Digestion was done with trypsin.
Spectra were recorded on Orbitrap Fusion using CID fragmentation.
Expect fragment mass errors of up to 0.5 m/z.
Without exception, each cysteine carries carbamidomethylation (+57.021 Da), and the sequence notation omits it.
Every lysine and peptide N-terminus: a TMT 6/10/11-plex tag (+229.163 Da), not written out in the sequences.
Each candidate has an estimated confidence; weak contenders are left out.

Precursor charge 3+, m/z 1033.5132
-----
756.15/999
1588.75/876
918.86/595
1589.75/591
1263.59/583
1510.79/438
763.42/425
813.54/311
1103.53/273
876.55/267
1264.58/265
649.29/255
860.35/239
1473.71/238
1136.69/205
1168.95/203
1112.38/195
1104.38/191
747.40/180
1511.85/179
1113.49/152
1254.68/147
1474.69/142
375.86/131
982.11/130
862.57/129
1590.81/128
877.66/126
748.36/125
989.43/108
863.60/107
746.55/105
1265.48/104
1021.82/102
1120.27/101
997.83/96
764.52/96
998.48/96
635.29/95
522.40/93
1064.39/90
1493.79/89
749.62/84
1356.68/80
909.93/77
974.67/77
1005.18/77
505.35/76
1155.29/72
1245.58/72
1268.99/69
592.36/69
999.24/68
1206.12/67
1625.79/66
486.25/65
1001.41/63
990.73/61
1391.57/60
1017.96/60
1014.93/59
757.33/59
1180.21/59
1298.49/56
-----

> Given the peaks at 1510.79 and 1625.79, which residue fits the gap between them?
Gap 115.00: aspartate (D), residue mass 115.03.

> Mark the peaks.
505.35 = y2 +EK, 592.36 = y3 +S, 649.29 = y4 +G, 763.42 = y5 +N, 876.55 = y6 +I, 1136.69 = y8 +FI, 1356.68 = y10 +GY, 1510.79 = y12 +PG, 756.15 = y12^2, 1625.79 = y13 +D, 813.54 = y13^2, 918.86 = y15^2 +PL, 998.48 = y16^2 +C, 1120.27 = y18^2 +NE, 747.40 = b4, 860.35 = b5 +L, 974.67 = b6 +N, 1103.53 = b7 +E, 1263.59 = b8 +C, 1473.71 = b10 +PL, 1588.75 = b11 +D, 982.11 = b15^2, 1112.38 = b17^2 +FI, 1168.95 = b18^2 +I, 1493.79 = y12-17, 989.43 = y16-18^2 or y7, 764.52 = y5 13C, 877.66 = y6 13C, 1104.38 = b7 13C, 1264.58 = b8 13C, 1474.69 = b10 13C, 1511.85 = y12 13C, 1589.75 = b11 13C

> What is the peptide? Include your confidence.
DLCELNECPLDPGGYFIINGSEK
Reliability: 0.99

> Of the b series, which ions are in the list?
b4, b5, b6, b7, b8, b10, b11, b15, b17 and b18.

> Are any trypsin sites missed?
There are none.

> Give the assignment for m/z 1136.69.
The signal at m/z 1136.69 corresponds to y8, namely the last 8 residues (FIINGSEK), charge 1+.

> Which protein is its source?
DNA-directed RNA polymerase II subunit RPB2 (POLR2B, P30876), residues 170 to 192.